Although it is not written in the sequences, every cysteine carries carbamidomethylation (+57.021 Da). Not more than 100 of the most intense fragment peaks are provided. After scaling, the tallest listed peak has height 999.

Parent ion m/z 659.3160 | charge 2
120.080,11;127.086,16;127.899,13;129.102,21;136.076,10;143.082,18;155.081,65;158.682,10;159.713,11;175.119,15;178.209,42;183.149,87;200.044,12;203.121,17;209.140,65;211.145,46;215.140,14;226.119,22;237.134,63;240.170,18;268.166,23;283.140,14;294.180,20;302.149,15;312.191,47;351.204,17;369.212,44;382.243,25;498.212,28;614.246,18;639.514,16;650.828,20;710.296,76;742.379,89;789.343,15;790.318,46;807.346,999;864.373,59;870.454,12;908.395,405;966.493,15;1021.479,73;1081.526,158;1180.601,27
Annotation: y1 +R at 175.119, y3 +CY at 498.212, y5 +PD at 710.296, y6 +P at 807.346, y7 +T at 908.395, y8 +I at 1021.479, b2 +AA at 143.082, y6-H2O at 789.343, y6-NH3 at 790.318, int. GP-CO at 127.086, int. GP at 155.081, int. PI-CO at 183.149, int. PI at 211.145, int. IT at 215.140, int. AGP at 226.119, int. GPI at 268.166, int. PIT-H2O at 294.180, int. PIT at 312.191, int. GPIT at 369.212, immonium Y at 136.076
Matches:
  AAGPITPPDCYR 0.99
Modified residues: only the fixed ones; Bond coverage: 7 of 11; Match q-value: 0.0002; Neutral mass: 1316.617 Da; Order taken from the database: G3-P4, P8-D9, C10-Y11

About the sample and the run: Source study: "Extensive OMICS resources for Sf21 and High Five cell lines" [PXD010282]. Species in the dataset: Spodoptera frugiperda and Trichoplusia ni. The sample: strain: High Five; material: cells; extract: tryptic peptides, high pH reversed-phase prefractionated; method: MaxQuant Andromeda peak list, HCD FTMS. Digestion was done with trypsin. Fragments with a clear isotope pattern were recalculated as singly charged ions.